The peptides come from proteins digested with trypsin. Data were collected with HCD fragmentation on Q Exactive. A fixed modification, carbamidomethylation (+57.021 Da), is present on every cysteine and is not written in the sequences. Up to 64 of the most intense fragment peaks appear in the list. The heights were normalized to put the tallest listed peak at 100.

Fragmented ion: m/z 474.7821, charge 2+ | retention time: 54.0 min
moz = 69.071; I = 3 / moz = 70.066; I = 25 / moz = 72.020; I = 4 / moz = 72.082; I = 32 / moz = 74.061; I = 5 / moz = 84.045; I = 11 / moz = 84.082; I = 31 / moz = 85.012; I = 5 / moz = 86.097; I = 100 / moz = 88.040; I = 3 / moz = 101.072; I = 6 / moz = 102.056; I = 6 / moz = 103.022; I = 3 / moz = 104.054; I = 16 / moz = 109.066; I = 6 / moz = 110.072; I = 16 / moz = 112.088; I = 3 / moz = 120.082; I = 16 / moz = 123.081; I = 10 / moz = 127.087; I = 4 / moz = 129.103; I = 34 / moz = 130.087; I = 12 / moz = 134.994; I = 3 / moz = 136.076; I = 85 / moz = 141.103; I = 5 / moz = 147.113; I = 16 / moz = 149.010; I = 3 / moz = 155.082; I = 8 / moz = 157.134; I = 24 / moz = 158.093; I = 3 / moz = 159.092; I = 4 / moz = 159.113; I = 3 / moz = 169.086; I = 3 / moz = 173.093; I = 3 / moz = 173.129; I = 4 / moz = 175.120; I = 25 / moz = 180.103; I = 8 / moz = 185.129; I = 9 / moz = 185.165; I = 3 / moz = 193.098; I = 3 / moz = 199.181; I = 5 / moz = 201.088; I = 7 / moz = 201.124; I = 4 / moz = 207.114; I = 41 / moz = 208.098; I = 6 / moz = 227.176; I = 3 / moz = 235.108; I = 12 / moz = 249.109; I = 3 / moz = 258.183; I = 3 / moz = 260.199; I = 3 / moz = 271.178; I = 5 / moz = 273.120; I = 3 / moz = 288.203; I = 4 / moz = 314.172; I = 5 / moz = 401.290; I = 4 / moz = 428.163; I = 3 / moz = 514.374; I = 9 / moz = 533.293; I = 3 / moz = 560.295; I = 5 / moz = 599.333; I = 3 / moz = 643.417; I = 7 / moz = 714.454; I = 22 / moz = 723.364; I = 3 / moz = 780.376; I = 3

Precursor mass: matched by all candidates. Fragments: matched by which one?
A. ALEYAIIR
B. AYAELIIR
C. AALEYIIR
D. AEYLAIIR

Answer: B

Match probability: 99%
Fragment assignments: 86.097 L/I immonium; 136.076 Y immonium; 207.114 a2; 175.120 y1; 714.454 y6; 235.108 b2; 84.045 E-H2O immonium; 514.374 y4; 201.088 AE internal; 643.417 y5; 102.056 E immonium; 199.181 LI-CO internal; 314.172 AEL internal; 271.178 y2-NH3; 288.203 y2; 401.290 y3; 158.093 y1-NH3; 227.176 LI internal; 173.093 AE-CO internal; 112.088 R-NH3 immonium